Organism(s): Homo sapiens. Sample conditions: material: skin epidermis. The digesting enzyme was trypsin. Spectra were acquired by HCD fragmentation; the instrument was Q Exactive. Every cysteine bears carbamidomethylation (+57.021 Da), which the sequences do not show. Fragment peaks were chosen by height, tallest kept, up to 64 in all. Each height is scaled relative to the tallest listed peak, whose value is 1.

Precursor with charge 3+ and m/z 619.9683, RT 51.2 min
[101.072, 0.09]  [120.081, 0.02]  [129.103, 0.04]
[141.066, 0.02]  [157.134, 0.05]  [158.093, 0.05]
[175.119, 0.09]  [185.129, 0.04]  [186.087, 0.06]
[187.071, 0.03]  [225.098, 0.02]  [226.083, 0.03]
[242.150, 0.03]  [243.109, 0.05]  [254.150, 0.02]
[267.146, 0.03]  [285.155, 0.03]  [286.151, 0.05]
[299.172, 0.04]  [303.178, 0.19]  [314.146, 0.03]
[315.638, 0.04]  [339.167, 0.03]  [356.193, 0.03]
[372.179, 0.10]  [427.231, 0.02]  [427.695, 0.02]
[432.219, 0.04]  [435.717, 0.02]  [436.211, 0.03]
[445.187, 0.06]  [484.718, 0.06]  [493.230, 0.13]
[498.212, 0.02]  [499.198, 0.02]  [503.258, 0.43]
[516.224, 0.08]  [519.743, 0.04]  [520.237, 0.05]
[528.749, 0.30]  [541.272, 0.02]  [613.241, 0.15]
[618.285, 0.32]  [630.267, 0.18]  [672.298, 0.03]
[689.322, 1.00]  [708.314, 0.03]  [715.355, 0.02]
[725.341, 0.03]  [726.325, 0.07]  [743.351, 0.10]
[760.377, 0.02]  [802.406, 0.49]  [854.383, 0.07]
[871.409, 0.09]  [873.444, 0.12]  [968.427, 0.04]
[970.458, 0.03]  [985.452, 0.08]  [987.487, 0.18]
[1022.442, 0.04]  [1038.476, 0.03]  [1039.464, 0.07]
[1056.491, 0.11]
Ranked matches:
#1 (+27.99)-KQCANLQNAIADAEQR (85%)
#2 other (15%)
Modifications: formylation on the N-terminus
Monoisotopic mass: 1856.8799 Da
Matched intensity: 95%
Backbone bonds with an ion: 14 of 15
Protein: Keratin, type II cytoskeletal 5 (KRT5, P13647)
Position in protein: 405-420
Organism: Homo sapiens
Observed mass: 1856.883 Da
Stretches of unproven order: K1-Q2
Peaks accounted for: 175.119 -> y1+ +R; 303.178 -> y2+ +Q; 432.219 -> y3+ +E; 503.258 -> y4+ +A; 618.285 -> y5+ +D; 689.322 -> y6+ +A; 802.406 -> y7+ +I; 873.444 -> y8+ +A; 987.487 -> y9+ +N; 285.155 -> b2+ +(+27.99)-KQ; 445.187 -> b3+ +C; 516.224 -> b4+ +A; 630.267 -> b5+ +N; 315.638 -> b5++; 743.351 -> b6+ +L; 372.179 -> b6++; 871.409 -> b7+ +Q; 436.211 -> b7++; 985.452 -> b8+ +N; 493.230 -> b8++; 1056.491 -> b9+ +A; 528.749 -> b9++; 158.093 -> y1-NH3+; 286.151 -> y2-NH3+; 672.298 -> y6-NH3+; 970.458 -> y9-NH3+; 267.146 -> b2-H2O+; 498.212 -> b4-H2O+; 499.198 -> b4-NH3+; 613.241 -> b5-NH3+; 725.341 -> b6-H2O+; 726.325 -> b6-NH3+; 854.383 -> b7-NH3+; 427.695 -> b7-NH3++; 968.427 -> b8-NH3+; 484.718 -> b8-NH3++; 1038.476 -> b9-H2O+; 1039.464 -> b9-NH3+; 519.743 -> b9-H2O++; 520.237 -> b9-NH3++; 129.103 -> a1+; 715.355 -> a6+; 157.134 -> AI-CO internal; 185.129 -> AI internal; 186.087 -> AN internal; 187.071 -> AD internal; 242.150 -> LQ internal; 243.109 -> QN internal; 299.172 -> ANL internal; 314.146 -> QNA internal; 356.193 -> NLQ internal; 427.231 -> ANLQ internal; 101.072 -> imm(Q)